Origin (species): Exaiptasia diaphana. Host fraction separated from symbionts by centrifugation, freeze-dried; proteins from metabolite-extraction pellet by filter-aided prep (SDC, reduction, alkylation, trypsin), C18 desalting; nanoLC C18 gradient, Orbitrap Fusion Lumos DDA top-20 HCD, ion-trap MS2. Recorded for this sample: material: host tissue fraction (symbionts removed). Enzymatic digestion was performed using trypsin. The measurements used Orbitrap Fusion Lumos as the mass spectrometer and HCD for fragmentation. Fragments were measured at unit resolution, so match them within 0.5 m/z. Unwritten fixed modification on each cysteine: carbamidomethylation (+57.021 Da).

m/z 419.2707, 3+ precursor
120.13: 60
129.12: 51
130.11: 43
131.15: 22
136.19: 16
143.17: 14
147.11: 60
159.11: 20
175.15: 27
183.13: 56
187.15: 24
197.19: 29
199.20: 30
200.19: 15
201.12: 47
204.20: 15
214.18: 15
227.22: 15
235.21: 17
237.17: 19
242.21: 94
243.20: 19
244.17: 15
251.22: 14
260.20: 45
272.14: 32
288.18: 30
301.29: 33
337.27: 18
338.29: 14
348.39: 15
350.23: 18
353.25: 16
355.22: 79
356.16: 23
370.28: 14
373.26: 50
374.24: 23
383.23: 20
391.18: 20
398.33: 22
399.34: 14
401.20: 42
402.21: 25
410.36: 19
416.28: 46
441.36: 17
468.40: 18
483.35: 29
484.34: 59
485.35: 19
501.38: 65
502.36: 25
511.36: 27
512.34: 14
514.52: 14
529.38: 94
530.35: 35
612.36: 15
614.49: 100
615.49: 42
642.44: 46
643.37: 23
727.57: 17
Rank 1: KSAELLLQLLK
Probability: 0.99
Modifications: none | Precursor mass error: -0.7 ppm | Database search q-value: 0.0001
Fragment assignments:
120.13: 60 (unassigned)
129.12: 51 (y1-H2O)
130.11: 43 (unassigned)
131.15: 22 (unassigned)
136.19: 16 (unassigned)
143.17: 14 (unassigned)
147.11: 60 (y1)
159.11: 20 (unassigned)
175.15: 27 (unassigned)
183.13: 56 (unassigned)
187.15: 24 (y3²⁺)
197.19: 29 (unassigned)
199.20: 30 (b2-NH3)
200.19: 15 (unassigned)
201.12: 47 (unassigned)
204.20: 15 (unassigned)
214.18: 15 (unassigned)
227.22: 15 (unassigned)
235.21: 17 (unassigned)
237.17: 19 (unassigned)
242.21: 94 (y2-H2O)
243.20: 19 (unassigned)
244.17: 15 (unassigned)
251.22: 14 (y4²⁺)
260.20: 45 (y2)
272.14: 32 (unassigned)
288.18: 30 (unassigned)
301.29: 33 (unassigned)
337.27: 18 (unassigned)
338.29: 14 (unassigned)
348.39: 15 (unassigned)
350.23: 18 (unassigned)
353.25: 16 (unassigned)
355.22: 79 (unassigned)
356.16: 23 (unassigned)
370.28: 14 (unassigned)
373.26: 50 (y3)
374.24: 23 (unassigned)
383.23: 20 (unassigned)
391.18: 20 (unassigned)
398.33: 22 (unassigned)
399.34: 14 (unassigned)
401.20: 42 (unassigned)
402.21: 25 (unassigned)
410.36: 19 (unassigned)
416.28: 46 (b4)
441.36: 17 (unassigned)
468.40: 18 (unassigned)
483.35: 29 (y4-H2O)
484.34: 59 (unassigned)
485.35: 19 (unassigned)
501.38: 65 (y4)
502.36: 25 (y4 isotope)
511.36: 27 (b5-H2O)
512.34: 14 (unassigned)
514.52: 14 (unassigned)
529.38: 94 (b5)
530.35: 35 (b5 isotope)
612.36: 15 (unassigned)
614.49: 100 (y5)
615.49: 42 (y5 isotope)
642.44: 46 (b6)
643.37: 23 (b6 isotope)
727.57: 17 (y6)